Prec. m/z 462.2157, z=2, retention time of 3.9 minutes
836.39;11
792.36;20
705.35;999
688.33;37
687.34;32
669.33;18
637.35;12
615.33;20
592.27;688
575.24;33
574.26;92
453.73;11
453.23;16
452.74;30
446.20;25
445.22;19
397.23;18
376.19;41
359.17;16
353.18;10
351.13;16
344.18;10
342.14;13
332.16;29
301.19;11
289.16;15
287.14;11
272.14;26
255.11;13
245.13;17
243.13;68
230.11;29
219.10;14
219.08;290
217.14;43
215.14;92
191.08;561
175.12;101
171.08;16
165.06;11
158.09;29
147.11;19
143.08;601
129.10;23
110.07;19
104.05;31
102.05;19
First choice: SMLESSNR, 99%
Mass error: -1.1 ppm
Intensity explained: 78%
Bonds covered: 6 of 7
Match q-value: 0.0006
Observed mass: 922.417 Da
Stretches of unproven order: E4-S5
Fragment annotation:
mz,ion
705.35,y6
592.27,y5
191.08,a2
219.08,b2
175.12,y1
574.26,y5-18
215.14,int(LE-28)
243.13,int(LE)
217.14,int(ML-28)
376.19,y3
688.33,y6-17
575.24,y5-17
687.34,y6-18
104.05,imm M
332.16,b3
158.09,y1-17
272.14,y2-17
446.20,y4-17
445.22,y4-18
102.05,imm E
245.13,int(ML)
359.17,y3-17
289.16,y2
836.39,y7
344.18,y6-18^2
353.18,y6^2

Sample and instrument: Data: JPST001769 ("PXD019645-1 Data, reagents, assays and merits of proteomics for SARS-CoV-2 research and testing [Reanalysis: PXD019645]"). Proteins were subjected to digestion with trypsin. Run on Orbitrap Fusion Lumos.